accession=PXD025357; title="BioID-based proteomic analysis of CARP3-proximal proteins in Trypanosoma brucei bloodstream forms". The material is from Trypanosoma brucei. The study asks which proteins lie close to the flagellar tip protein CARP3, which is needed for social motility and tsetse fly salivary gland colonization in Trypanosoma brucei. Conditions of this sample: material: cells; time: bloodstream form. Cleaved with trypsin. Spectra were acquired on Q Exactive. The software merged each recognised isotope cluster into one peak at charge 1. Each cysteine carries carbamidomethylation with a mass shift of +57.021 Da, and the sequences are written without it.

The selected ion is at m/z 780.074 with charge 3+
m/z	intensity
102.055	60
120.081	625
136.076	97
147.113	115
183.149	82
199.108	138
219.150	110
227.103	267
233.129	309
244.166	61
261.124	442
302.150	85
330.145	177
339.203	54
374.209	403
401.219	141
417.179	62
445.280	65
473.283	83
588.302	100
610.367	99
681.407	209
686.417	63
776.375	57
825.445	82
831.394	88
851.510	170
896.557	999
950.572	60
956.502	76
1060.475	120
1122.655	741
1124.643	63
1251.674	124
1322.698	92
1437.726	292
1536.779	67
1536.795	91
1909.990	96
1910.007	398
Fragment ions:
102.055 imm E
120.081 imm F
136.076 imm Y
147.113 y1
302.150 a3
330.145 b3
374.209 internal PYL
588.302 internal PYLVD
610.367 y5
681.407 y6
825.445 y16(2+)
851.510 y8
950.572 y9
1251.674 y12
1322.698 y13
1437.726 y14
1536.795 y15
1910.007 y18
Possible sequences:
- (pyro)-QAFVPYLVDAGDEVAVAHNVIK (confidence 99%)
Mods: cyclisation to pyroglutamate on the N-terminus; Elemental formula: C108H164N26O32; Matched intensity: 44%; Cleavages seen: 12 of 21; Protein match: Signal recognition particle subunit SRP68 (Tb04.29M18.150, D6XFC1); Taxon: Trypanosoma brucei; Precursor neutral mass: 2337.200 Da